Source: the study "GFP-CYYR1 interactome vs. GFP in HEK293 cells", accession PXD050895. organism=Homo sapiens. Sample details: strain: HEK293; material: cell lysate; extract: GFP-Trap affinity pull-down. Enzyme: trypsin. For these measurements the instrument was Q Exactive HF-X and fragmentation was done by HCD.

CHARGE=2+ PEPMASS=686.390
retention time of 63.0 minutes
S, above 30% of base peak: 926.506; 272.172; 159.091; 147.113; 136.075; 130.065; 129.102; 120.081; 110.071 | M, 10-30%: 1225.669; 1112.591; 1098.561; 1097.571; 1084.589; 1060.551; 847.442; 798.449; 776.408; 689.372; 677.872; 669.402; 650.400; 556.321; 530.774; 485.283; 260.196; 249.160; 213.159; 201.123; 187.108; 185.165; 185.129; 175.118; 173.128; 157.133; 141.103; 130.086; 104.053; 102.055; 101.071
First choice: RGTAGLLEQWLK - 99%
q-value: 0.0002; From protein: Abasic site processing protein HMCES (HMCES, Q96FZ2); Order taken from the database: R1-L6
Annotation:
147.113  y1
260.196  y2
556.321  b6
669.402  b7
798.449  b8
926.506  b9
1112.591  b10
1225.669  b11
129.102  y1-H2O
130.086  y1-NH3
1084.589  a10
677.872  prec-NH3(2+)
101.071  imm. Q
102.055  imm. E
159.091  imm. W